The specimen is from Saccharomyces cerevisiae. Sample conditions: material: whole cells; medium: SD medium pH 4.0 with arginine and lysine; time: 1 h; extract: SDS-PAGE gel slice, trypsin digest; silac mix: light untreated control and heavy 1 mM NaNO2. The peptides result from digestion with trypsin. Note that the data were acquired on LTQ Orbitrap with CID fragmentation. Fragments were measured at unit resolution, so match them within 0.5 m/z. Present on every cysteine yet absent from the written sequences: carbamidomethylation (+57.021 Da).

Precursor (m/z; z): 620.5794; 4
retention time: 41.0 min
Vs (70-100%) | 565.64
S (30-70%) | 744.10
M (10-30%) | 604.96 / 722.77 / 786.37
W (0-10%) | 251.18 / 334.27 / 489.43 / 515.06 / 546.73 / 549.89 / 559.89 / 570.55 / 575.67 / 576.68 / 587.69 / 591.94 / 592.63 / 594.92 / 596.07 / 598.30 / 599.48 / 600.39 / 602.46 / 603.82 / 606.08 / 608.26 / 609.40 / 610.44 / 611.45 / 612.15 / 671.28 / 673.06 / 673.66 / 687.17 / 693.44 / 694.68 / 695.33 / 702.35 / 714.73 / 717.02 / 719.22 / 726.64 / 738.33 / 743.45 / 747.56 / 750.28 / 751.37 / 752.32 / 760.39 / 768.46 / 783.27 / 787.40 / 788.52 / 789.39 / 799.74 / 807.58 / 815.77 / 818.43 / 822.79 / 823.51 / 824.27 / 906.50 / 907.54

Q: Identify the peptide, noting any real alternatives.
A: LHM[Oxidation]GTDDVRLAPELNQAIWKR
Estimated confidence: very likely

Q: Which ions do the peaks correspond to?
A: 489.43 y3 | 602.46 y4 | 565.64 y14(3+) | 744.10 y19(3+) | 251.18 b2 | 786.37 b7 | 787.40 b7 M+1

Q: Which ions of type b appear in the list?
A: b2 and b7.

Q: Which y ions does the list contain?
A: y3, y4, y14 and y19.

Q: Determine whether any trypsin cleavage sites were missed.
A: The count is 2, after R9 and K20.